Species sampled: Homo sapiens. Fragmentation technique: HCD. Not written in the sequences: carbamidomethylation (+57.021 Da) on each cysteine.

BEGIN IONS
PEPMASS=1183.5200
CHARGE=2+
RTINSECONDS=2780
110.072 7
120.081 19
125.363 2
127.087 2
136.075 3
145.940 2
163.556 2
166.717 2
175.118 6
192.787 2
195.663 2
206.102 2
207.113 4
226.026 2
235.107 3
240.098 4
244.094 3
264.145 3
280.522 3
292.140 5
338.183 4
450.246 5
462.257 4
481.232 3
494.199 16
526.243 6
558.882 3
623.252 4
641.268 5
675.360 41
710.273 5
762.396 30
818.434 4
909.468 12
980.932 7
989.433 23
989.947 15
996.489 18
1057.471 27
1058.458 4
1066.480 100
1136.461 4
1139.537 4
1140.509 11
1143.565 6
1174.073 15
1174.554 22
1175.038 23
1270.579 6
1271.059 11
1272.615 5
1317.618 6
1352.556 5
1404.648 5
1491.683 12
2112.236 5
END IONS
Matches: {"SFPGHSDFSSSSFSFSPGAGAFR": "90%", "SFPGHDSFSSSSFSFSPGAGAFR": "5%"}
Two adjacent residues could be the other way round.
Modifications: none; Elemental formula: C107H144N28O34; Calculated monoisotopic mass: 2365.0400 Da; Error: -6.1 ppm; Share of listed intensity explained: 67%; Protein: DnaJ homolog subfamily B member 2 (DNAJB2, P25686); Location: 143-165; Species: Homo sapiens; Measured neutral mass: 2365.025 Da; Order not fixed by the main ion series: S1-F2, P3-G4, S6-F8, P17-A19, G20-F22
Peak annotations, taking the likeliest candidate:
| m/z | ion |
|---|---|
| 175.12 | y1 |
| 450.25 | y4 |
| 675.36 | y7 |
| 762.40 | y8 |
| 909.47 | y9 |
| 996.49 | y10 |
| 1143.57 | y11 |
| 1317.62 | y13 |
| 1404.65 | y14 |
| 1491.68 | y15 |
| 989.43 | y19 2+ |
| 1066.48 | y21 2+ |
| 235.11 | b2 |
| 526.24 | b5 |
| 1136.46 | b11 |
| 980.93 | y19-NH3 2+ |
| 1057.47 | y21-H2O 2+ |
| 1352.56 | b13-H2O |
| 207.11 | a2 |
| 292.14 | PGH internal |
| 494.20 | PGHSD internal |
| 641.27 | PGHSDF internal |
| 110.07 | H immonium |
| 120.08 | F immonium |